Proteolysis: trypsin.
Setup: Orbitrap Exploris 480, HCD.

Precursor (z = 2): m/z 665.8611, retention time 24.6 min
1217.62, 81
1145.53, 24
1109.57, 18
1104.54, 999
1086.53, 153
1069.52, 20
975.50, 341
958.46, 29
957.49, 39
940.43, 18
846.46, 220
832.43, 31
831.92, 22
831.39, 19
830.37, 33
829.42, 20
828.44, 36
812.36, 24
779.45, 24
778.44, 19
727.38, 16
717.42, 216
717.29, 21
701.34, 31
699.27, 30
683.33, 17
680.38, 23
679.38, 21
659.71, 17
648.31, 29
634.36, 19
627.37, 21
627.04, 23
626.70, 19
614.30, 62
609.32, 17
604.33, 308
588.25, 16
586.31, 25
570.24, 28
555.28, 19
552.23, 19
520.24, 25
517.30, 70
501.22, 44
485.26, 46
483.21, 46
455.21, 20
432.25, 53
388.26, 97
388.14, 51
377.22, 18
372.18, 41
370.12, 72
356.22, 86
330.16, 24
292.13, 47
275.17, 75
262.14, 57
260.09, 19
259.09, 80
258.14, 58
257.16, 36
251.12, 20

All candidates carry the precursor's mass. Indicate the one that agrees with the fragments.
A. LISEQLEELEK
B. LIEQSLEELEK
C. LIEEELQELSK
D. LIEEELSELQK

LIEEELSELQK, choice D. Matched fragment ions of the b and y series: 3 for A, 5 for B, 11 for C and 14 for D.

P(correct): 99%
Explained peaks: 257.16 (y2-H2O+), 258.14 (y2-NH3+), 259.09 (internal EE), 275.17 (y2+), 330.16 (internal ELS), 356.22 (b3+), 370.12 (internal EEE-H2O), 372.18 (internal IEE), 388.14 (internal EEE), 388.26 (y3+), 485.26 (b4+), 501.22 (internal IEEE), 517.30 (y4+), 586.31 (y5-H2O+), 604.33 (y5+), 609.32 (y10++), 614.30 (b5+), 717.42 (y6+), 727.38 (b6+), 828.44 (y7-H2O+), 829.42 (y7-NH3+), 846.46 (y7+), 957.49 (y8-H2O+), 958.46 (y8-NH3+), 975.50 (y8+), 1086.53 (y9-H2O+), 1104.54 (y9+), 1217.62 (y10+)